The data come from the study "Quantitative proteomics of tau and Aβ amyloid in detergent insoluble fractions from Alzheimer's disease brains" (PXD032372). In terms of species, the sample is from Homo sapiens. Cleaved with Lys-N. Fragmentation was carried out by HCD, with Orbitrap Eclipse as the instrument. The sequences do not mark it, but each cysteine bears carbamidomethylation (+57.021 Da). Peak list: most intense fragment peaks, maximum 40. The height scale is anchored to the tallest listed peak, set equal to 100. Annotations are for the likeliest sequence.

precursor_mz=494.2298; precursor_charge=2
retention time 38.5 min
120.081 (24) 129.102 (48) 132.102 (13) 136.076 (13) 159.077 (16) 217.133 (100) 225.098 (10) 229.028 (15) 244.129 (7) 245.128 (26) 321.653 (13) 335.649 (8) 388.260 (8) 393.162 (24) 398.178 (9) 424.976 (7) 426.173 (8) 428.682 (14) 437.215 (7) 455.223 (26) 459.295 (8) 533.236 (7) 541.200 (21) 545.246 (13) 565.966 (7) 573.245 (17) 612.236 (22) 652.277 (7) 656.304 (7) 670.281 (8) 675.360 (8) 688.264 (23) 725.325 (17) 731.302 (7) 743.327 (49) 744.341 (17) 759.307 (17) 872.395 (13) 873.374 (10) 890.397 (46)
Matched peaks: 120.081 = imm. F; 132.102 = y1; 217.133 = a2; 225.098 = SH internal; 245.128 = b2; 335.649 = b6(2+); 393.162 = b7(2+); 426.173 = SNSH internal; 428.682 = b8(2+); 437.215 = y4-H2O; 455.223 = y4; 533.236 = b5; 652.277 = b6-H2O; 656.304 = y6; 670.281 = b6; 725.325 = y7-H2O; 743.327 = y7; 872.395 = y8-H2O; 873.374 = y8-NH3; 890.397 = y8
Best candidate: PFSNSHN(+0.98)AL [almost certain]
Intensity explained: 59%
Bonds covered: 7 of 8
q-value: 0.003
From protein: Creatine kinase B-type (CKB, P12277)
Neutral mass: 986.445 Da